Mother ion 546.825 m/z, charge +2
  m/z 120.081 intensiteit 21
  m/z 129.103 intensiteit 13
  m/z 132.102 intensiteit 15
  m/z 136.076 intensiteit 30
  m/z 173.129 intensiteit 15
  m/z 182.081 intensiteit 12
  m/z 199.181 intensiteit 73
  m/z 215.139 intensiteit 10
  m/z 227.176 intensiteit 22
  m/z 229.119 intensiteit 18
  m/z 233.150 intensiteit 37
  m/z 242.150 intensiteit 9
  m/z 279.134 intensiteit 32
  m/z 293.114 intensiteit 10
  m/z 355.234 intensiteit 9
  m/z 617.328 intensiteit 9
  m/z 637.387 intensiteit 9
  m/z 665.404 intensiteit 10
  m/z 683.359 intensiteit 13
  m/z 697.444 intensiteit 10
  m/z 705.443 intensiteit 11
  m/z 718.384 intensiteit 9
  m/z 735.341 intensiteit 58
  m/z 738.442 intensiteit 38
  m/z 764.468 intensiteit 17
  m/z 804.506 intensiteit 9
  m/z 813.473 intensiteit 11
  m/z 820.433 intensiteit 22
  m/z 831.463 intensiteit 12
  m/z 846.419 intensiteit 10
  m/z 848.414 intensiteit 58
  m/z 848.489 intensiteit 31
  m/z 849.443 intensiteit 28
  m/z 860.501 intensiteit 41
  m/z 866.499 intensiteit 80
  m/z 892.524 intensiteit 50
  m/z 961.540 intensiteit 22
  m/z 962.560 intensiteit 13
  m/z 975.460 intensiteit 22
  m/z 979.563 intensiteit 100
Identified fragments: 132.102: y1; 233.150: y2; 665.404: y5; 764.468: y6; 892.524: y7; 979.563: y8; 697.444: b6; 860.501: b7; 961.540: b8; 215.139: y2-H2O; 173.129: a2; 136.076: imm(Y)
Top hit: ISQVRLYTL
Posterior probability: 99%
Calculated monoisotopic mass: 1091.6339 Da | Explained intensity: 35% | Cleavages seen: 7 of 8 | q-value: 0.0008 | Source protein: Acyl-coenzyme A thioesterase 11 (ACOT11, Q8WXI4) | Protein positions: 410-418 | Protein's organism: Homo sapiens | Precursor neutral mass: 1091.635 Da | Residues the ladder does not order: R5-L6

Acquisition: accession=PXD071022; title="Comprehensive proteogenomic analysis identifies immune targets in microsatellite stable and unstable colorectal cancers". The sample is from Homo sapiens. The sample: material: primary tumor tissue (colon); clinical group: colorectal adenocarcinoma; extract: HLA class I peptides (W6/32 immunoprecipitation). Enzyme field: none; sample not digested. Instrument used: Orbitrap Ascend.